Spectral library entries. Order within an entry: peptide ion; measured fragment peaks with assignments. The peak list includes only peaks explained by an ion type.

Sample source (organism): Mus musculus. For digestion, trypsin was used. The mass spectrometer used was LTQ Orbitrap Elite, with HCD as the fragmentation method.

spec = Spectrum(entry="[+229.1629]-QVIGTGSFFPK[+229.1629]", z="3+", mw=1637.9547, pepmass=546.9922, mz_values=[120.081, 230.171, 237.168, 330.232, 358.229, 376.277, 429.303, 457.298, 473.329, 570.383, 603.369, 620.396, 627.404, 728.450, 785.475, 872.506], intensity_values=[999, 850, 229, 56, 282, 629, 60, 331, 879, 223, 73, 66, 122, 57, 95, 183], annotation=["imm. F", "intact tag", "y2^2", "a1", "b1", "y1", "a2", "b2", "y2", "b3", "y3-NH3", "y3", "b4", "b5", "b6", "b7"])
Est. probability: 99%

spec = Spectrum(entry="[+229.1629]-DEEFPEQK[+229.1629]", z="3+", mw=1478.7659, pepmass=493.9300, mz_values=[102.055, 120.081, 199.108, 227.103, 230.171, 345.198, 376.276, 474.240, 487.309, 504.336, 575.289, 603.283, 615.366, 633.379, 722.356, 730.433, 750.351], intensity_values=[66, 655, 149, 123, 340, 162, 545, 383, 158, 332, 390, 999, 132, 267, 308, 142, 348], annotation=["imm. E", "imm. F", "internal PE-CO", "internal PE", "intact tag", "b1", "y1", "b2", "y2-NH3", "y2", "a3", "b3", "y3-H2O", "y3", "a4", "y4", "b4"])
Est. probability: 99%

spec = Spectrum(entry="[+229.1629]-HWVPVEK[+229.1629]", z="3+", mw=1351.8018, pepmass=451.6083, mz_values=[110.072, 159.092, 169.134, 197.129, 230.171, 277.158, 339.234, 367.229, 376.276, 487.308, 505.319, 525.313, 553.309, 586.378, 604.388, 652.378, 701.440], intensity_values=[270, 611, 302, 76, 867, 128, 218, 999, 464, 97, 569, 142, 284, 52, 282, 98, 241], annotation=["imm. H", "imm. W", "internal VP-CO", "internal VP", "intact tag", "b2^2", "a1", "b1", "y1", "y2-H2O", "y2", "a2", "b2", "y3-H2O", "y3", "b3", "y4"])
Est. probability: 99%

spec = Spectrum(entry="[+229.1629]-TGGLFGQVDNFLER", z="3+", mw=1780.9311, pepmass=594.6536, mz_values=[101.071, 120.081, 175.119, 186.087, 205.097, 230.078, 230.170, 287.134, 304.162, 331.217, 377.144, 388.238, 417.247, 445.261, 530.350, 558.345, 564.314, 661.329, 677.421, 678.355, 705.415, 762.436, 776.355, 793.385, 862.501, 890.493, 892.451, 1060.511, 1077.526], intensity_values=[44, 999, 268, 115, 53, 109, 158, 47, 96, 64, 76, 42, 105, 543, 503, 985, 92, 52, 107, 292, 248, 149, 45, 365, 73, 141, 192, 50, 60], annotation=["imm. Q", "imm. F", "y1", "internal GQ", "internal FG", "internal DN", "intact tag", "y2-NH3", "y2", "b1", "internal DNF", "b2", "y3", "b3", "a4", "b4", "y4", "y5-NH3", "a5", "y5", "b5", "b6", "y6-NH3", "y6", "a7", "b7", "y7", "y9-NH3", "y9"])
Est. probability: 99%